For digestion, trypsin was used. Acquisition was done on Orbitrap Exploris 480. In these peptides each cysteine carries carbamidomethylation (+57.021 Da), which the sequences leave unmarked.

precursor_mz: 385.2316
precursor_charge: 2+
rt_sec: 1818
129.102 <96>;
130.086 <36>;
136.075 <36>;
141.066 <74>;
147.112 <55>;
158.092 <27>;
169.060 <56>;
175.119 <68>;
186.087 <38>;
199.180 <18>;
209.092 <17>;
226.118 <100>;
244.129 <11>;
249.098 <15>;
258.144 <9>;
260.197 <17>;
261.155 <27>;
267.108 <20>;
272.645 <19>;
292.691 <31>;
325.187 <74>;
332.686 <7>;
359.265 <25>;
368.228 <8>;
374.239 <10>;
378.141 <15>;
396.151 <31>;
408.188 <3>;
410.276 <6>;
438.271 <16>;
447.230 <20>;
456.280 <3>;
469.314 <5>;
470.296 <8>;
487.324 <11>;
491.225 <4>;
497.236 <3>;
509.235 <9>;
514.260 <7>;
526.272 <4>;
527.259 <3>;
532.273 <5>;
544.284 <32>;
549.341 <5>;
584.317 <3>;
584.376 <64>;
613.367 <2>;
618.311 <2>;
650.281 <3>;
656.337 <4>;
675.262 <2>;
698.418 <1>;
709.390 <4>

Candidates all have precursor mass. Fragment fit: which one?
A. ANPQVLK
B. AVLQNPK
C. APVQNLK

Choice A (ANPQVLK). The number of matched b and y ions is 8 for A, 2 for B and 4 for C.

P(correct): 0.99
Peak annotations: 129.102 (y1-H2O), 325.187 (int PQV), 584.376 (y5), 169.060 (b2-NH3), 147.112 (y1), 186.087 (b2), 130.086 (y1-NH3), 292.691 (y5²⁺), 158.092 (a2), 359.265 (y3), 260.197 (y2), 438.271 (int PQVL), 487.324 (y4), 470.296 (y4-NH3), 469.314 (y4-H2O), 698.418 (y6)